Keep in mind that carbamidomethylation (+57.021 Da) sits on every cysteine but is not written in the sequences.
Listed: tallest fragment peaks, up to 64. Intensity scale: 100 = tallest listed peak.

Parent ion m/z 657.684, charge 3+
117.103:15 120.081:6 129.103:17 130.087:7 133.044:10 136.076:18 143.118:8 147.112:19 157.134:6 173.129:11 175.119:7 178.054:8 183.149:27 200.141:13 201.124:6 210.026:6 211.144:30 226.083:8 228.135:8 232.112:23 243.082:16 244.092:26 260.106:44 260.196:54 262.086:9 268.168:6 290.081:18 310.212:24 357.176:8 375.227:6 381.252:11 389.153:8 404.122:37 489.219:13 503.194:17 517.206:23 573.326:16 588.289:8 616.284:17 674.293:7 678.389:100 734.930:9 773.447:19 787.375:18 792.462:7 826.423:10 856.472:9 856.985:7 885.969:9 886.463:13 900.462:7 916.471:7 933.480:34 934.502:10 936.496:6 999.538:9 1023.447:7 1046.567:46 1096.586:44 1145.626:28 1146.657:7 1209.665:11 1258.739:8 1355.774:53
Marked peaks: y1 +K 147.112; y2 +I 260.196; y3 +D 375.227; y7 773.447; y8 +C 933.480; y9 +L 1046.567; y10 +V 1145.626; y10++ 573.326; y11 +I 1258.739; y12 +P 1355.774; y12++ 678.389; y13++ +I 734.930; y15++ +EN 856.472; y16++ +C 936.496; b2 +VC 260.106; b3 +E 389.153; b4 +N 503.194; b5 +I 616.284; b7 +PI 826.423; y1-H2O 129.103; y1-NH3 130.087; y8-NH3 916.471; a2 232.112; int(IP-CO) 183.149; int(NI-CO) 200.141; int(IP) 211.144; int(EN-H2O) 226.083; int(NI) 228.135; int(EN) 244.092; int(CE-CO) 262.086; int(CE) 290.081; int(PIV) 310.212; int(ENI) 357.176; int(CEN) 404.122; int(CENI) 517.206; imm(C(cam)) 133.044
Plausible peptides:
1. VCENIPIVLCGNKVDIK - almost certain
Mods: only the fixed ones
Chemical formula: C85H147N23O26S2
Calculated monoisotopic mass: 1970.0329 Da
Backbone bonds with an ion: 13 of 16
Protein match: GTP-binding nuclear protein Ran (RAN, P62826)
Protein's organism: Homo sapiens
Measured neutral mass: 1970.030 Da

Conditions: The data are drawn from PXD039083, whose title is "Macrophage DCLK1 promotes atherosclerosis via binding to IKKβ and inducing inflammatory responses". organism=Homo sapiens. The protease here was trypsin. Instrument: Q Exactive Plus, HCD.